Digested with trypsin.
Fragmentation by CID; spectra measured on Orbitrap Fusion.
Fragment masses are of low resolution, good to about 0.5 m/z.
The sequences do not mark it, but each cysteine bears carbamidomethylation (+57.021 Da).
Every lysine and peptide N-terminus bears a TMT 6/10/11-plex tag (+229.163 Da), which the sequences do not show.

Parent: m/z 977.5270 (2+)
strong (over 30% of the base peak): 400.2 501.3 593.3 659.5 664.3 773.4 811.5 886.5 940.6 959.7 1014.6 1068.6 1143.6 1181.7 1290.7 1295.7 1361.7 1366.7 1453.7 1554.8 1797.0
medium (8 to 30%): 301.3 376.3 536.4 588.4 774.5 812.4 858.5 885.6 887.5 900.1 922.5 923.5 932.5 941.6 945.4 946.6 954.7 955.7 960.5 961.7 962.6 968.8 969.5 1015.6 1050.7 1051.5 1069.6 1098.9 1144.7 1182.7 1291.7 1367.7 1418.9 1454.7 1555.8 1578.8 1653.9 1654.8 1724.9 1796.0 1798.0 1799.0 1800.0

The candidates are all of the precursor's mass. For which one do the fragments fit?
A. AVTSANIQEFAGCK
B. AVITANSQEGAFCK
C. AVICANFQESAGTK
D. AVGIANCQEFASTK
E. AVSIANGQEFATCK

A (AVTSANIQEFAGCK). b and y ions matched in the spectrum: 26 for A, 14 for B, 7 for C, 6 for D and 8 for E.

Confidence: near certain
Peak assignments:
b1	301.3
y1	376.3
b2	400.2
b3	501.3
y2	536.4
b4	588.4
y3	593.3
b5	659.5
y4	664.3
b6	773.4
b6 M+1	774.5
y5	811.5
y5 M+1	812.4
a7	858.5
b7	886.5
b7 M+1	887.5
y6-H2O	922.5
y6-NH3	923.5
y6	940.6
y6 M+1	941.6
p-H2O++	968.8
b8	1014.6
b8 M+1	1015.6
y7-NH3	1051.5
y7	1068.6
y7 M+1	1069.6
b9	1143.6
b9 M+1	1144.7
y8	1181.7
y8 M+1	1182.7
b10	1290.7
b10 M+1	1291.7
y9	1295.7
b11	1361.7
y10	1366.7
y10 M+1	1367.7
b12	1418.9
y11	1453.7
y11 M+1	1454.7
y12	1554.8
y12 M+1	1555.8
b13	1578.8
y13	1653.9
y13 M+1	1654.8